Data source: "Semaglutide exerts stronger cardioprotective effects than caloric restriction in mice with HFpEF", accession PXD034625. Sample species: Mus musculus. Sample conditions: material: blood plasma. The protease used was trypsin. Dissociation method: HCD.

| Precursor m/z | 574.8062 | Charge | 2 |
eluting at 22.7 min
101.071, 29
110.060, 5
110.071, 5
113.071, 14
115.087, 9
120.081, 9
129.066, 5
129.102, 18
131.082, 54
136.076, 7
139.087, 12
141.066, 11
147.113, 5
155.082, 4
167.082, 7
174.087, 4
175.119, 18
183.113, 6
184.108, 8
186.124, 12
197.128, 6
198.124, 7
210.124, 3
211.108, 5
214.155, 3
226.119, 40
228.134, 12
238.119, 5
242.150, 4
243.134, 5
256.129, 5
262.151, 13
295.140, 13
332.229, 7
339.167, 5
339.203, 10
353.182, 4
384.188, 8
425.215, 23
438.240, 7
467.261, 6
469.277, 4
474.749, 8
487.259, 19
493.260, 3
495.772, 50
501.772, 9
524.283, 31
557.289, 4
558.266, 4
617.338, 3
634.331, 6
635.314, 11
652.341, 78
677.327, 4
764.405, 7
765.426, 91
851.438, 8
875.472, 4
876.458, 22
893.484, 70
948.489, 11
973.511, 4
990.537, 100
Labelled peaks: Q immonium = 101.071, a1 = 131.082, Y immonium = 136.076, y1 = 175.119, internal-PQ-28 = 198.124, internal-QI-28 = 214.155, internal-PQ = 226.119, a2 = 228.134, b2-18 = 238.119, internal-QI = 242.150, b2 = 256.129, y2 = 262.151, internal-PQI = 339.203, b3 = 384.188, y3 = 425.215, y7-18^2+ = 438.240, internal-PQIQ = 467.261, internal-QIQV = 469.277, y8-17^2+ = 487.259, y8^2+ = 495.772, y4 = 524.283, y5-18 = 634.331, y5-17 = 635.314, y5 = 652.341, y6 = 765.426, y7-18 = 875.472, y7-17 = 876.458, y7 = 893.484, y8-17 = 973.511, y8 = 990.537
Proposed peptide: [Carbamidomethyl]-TPQIQVYSR, probability 90%
PTMs: carbamidomethylation on the N-terminus
Formula: C50H81N15O16
Precursor mass error: -0.6 ppm
Source protein: Beta-2-microglobulin (B2m, P01887)
Residues: 24-32